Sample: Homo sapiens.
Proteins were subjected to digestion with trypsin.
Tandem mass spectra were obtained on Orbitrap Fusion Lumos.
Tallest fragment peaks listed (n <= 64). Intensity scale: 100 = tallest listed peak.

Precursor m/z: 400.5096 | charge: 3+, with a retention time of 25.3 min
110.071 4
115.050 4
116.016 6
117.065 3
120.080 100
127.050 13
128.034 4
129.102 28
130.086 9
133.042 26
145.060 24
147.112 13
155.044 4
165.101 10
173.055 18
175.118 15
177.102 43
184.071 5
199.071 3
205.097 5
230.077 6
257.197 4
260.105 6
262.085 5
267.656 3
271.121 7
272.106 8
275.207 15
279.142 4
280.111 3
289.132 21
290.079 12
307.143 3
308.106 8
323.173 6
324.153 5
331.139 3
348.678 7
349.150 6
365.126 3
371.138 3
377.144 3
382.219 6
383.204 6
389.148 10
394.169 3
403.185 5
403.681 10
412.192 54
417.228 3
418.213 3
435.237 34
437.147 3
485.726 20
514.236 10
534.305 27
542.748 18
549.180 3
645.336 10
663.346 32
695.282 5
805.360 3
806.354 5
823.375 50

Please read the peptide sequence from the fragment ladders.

Taking the precursor at m/z 400.5096 with its charge of 3+, we get a neutral mass of 1198.507 Da.

y series | from C-terminus | start H2O + H+ (19.018):
y1 147.112: +128.094 = K
y2 275.207: +128.095 = K
y3 435.237: +160.030 = C(+57.02)
y4 534.305: +99.068 = V
y5 663.346: +129.041 = E
y6 823.375: +160.029 = C(+57.02)
Remainder from the last y ion to MH+: 376.14 = an unread stretch

b series (read from the N-terminus; start 1.007, a proton):
b2 173.055: +172.048 = a gap (could be D + G, in either order)
b3 230.077: +57.022 = G
b4 377.144: +147.067 = F

From these steps alone: {172.048}GFC(+57.02)EVC(+57.02)KK.

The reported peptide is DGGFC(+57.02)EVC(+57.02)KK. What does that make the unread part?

Gap 172.048 -> DG (172.048)
Its calculated mass is 1198.511 Da, and the precursor gives 1198.507.

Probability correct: 0.99
Annotation: int. GG at 115.050, immonium F at 120.080, y1-18 at 129.102, y1-17 at 130.086, immonium C(cam) at 133.042, a2 at 145.060, y1 at 147.112, b2-18 at 155.044, b2 at 173.055, int. GF-28 at 177.102, int. GF at 205.097, b3 at 230.077, y2-18 at 257.197, int. VC(+57.02) at 260.105, int. C(+57.02)E-28 at 262.085, y4^2 at 267.656, y2 at 275.207, int. FC(+57.02)-28 at 280.111, int. C(+57.02)K at 289.132, int. C(+57.02)E at 290.079, int. FC(+57.02) at 308.106, y5-18^2 at 323.173, y7^3 at 324.153, a4 at 349.150, int. GFC(+57.02) at 365.126, int. C(+57.02)EV-18 at 371.138, b4 at 377.144, int. C(+57.02)EV at 389.148, y6-18^2 at 403.185, y6-17^2 at 403.681, y6^2 at 412.192, y3-18 at 417.228, y3-17 at 418.213, y3 at 435.237, int. FC(+57.02)E at 437.147, y7^2 at 485.726, y8^2 at 514.236, y4 at 534.305, y9^2 at 542.748, int. C(+57.02)EVC(+57.02) at 549.180, y5-18 at 645.336, y5 at 663.346, y6-18 at 805.360, y6-17 at 806.354, y6 at 823.375